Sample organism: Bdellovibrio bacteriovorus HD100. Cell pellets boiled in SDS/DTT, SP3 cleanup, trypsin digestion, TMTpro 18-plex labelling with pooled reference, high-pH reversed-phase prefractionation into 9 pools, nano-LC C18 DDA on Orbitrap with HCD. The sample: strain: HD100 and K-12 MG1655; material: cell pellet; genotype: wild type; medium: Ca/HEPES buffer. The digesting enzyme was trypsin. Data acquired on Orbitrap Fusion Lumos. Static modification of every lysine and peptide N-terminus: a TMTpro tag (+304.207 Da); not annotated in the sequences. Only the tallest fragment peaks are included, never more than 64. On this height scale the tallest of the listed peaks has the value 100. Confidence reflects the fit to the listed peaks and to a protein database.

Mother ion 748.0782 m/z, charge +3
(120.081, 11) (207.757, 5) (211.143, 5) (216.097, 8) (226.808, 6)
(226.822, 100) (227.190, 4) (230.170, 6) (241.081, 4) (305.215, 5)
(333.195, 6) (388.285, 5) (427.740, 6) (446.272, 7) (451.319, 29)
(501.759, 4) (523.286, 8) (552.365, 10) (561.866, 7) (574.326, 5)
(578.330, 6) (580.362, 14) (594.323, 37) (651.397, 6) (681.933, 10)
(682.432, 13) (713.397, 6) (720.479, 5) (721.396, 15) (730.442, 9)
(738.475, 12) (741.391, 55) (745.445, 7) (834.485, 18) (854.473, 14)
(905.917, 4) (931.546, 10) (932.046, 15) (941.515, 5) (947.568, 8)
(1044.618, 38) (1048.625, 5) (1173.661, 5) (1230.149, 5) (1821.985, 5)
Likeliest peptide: SMAFISQEPILFQGTLR (prob. 0.99)
Modifications: only the fixed ones | Elemental formula: C96[13C]7H165N23[15N]2O28S | Share of listed intensity explained: 45% | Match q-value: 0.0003 | Organism: Bdellovibrio bacteriovorus | Order not fixed by the main ion series: S1-M2, G14-R17
Interpreted peaks:
m/z 120.081: Imm-F
m/z 211.143: int(PI)
m/z 216.097: int(SQ)
m/z 305.215: intact tag
m/z 446.272: y4
m/z 523.286: b2
m/z 574.326: y5
m/z 578.330: y10-H2O++
m/z 594.323: b3
m/z 713.397: a4
m/z 721.396: y6
m/z 741.391: b4
m/z 834.485: y7
m/z 854.473: b5
m/z 941.515: b6
m/z 947.568: y8
m/z 1044.618: y9
m/z 1173.661: y10